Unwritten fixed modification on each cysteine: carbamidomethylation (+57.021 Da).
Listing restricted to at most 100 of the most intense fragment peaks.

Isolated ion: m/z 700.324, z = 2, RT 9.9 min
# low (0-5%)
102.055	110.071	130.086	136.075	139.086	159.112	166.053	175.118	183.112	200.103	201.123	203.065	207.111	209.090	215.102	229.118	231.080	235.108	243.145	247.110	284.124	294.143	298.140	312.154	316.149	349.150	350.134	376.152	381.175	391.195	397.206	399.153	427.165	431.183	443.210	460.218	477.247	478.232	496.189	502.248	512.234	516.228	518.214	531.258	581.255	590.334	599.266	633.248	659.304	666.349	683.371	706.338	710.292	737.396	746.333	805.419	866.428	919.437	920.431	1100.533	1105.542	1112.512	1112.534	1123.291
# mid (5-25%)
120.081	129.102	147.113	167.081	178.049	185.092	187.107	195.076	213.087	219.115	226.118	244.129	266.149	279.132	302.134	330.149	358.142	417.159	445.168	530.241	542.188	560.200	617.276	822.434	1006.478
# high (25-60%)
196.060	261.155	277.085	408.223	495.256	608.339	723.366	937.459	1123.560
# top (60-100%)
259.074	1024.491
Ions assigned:
mz,ion
147.11,y1
261.16,y2
408.22,y3
495.26,y4
608.34,y5
723.37,y6
822.43,y7
937.46,y8
1024.49,y9
1123.56,y10
277.09,b2
376.15,b3
129.10,y1-H2O
130.09,y1-NH3
243.15,y2-H2O
244.13,y2-NH3
391.20,y3-NH3
477.25,y4-H2O
478.23,y4-NH3
590.33,y5-H2O
706.34,y6-NH3
920.43,y8-NH3
1006.48,y9-H2O
1105.54,y10-H2O
213.09,b2-CH4SO
259.07,b2-H2O
312.15,b3-CH4SO
358.14,b3-H2O
560.20,b5-H2O
102.06,a1
159.11,VS-CO internal
183.11,LS-H2O internal
187.11,VS internal
201.12,LS internal
203.07,SD internal
207.11,SF-CO internal
215.10,DV internal
219.12,M(+15.99)V-CO internal
229.12,DL internal
235.11,SF internal
247.11,M(+15.99)V internal
284.12,VSD-H2O internal
298.14,DLS-H2O internal
302.13,VSD internal
316.15,DLS internal
349.15,SFN internal
417.16,SDVD internal
443.21,DVDL internal
120.08,Imm-F
Potential peptides: {"EM(+15.99)VSDVDLSFNK": "secure"}
Monoisotopic mass: 1398.6337 Da
Cleavages seen: 10 of 11
Observed mass: 1398.633 Da
Residues the ladder does not order: E1-M2

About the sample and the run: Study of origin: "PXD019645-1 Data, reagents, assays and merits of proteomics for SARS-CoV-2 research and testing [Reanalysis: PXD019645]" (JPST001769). Protein cleavage by trypsin. Instrument for these spectra: Orbitrap Fusion Lumos.